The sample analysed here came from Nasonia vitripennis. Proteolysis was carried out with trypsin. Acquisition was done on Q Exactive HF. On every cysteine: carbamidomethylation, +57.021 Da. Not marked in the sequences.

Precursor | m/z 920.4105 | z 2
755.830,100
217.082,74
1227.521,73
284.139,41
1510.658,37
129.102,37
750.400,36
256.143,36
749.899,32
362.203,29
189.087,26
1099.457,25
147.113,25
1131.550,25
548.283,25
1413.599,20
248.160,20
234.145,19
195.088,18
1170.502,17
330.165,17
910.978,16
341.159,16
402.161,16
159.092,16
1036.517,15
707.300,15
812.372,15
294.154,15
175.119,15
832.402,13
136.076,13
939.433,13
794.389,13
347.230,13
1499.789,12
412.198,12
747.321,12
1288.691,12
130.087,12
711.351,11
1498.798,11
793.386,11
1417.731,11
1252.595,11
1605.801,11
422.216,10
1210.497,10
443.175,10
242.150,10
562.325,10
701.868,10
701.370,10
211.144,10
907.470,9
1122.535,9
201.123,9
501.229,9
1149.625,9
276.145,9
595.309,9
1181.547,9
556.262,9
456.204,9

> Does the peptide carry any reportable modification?
None.

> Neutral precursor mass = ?
Applying (m/z − 1.00728) × 2 yields 1838.806 Da.

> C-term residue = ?
Lysine, symbol K.

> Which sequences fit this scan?
SELPWGACNNYWNTK
Assignment confidence: 0.99
Close rivals: none

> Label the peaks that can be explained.
| m/z | ion |
|---|---|
| 147.113 | y1 +K |
| 248.160 | y2 +T |
| 362.203 | y3 +N |
| 548.283 | y4 +W |
| 711.351 | y5 +Y |
| 939.433 | y7 +NN |
| 1099.457 | y8 +C |
| 1170.502 | y9 +A |
| 1227.521 | y10 +G |
| 1413.599 | y11 +W |
| 707.300 | y11(2+) |
| 1510.658 | y12 +P |
| 755.830 | y12(2+) |
| 812.372 | y13(2+) +L |
| 217.082 | b2 +SE |
| 330.165 | b3 +L |
| 129.102 | y1-H2O |
| 130.087 | y1-NH3 |
| 1210.497 | y10-NH3 |
| 747.321 | y12-NH3(2+) |
| 189.087 | a2 |
| 211.144 | LP internal |
| 256.143 | PW-CO internal |
| 284.139 | PW internal |
| 341.159 | PWG internal |
| 412.198 | PWGA internal |
| 136.076 | immonium Y |
| 159.092 | immonium W |

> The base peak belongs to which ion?
m/z 755.830 is identified as y12(2+), representing the last 12 residues (PWGACNNYWNTK), charge 2+.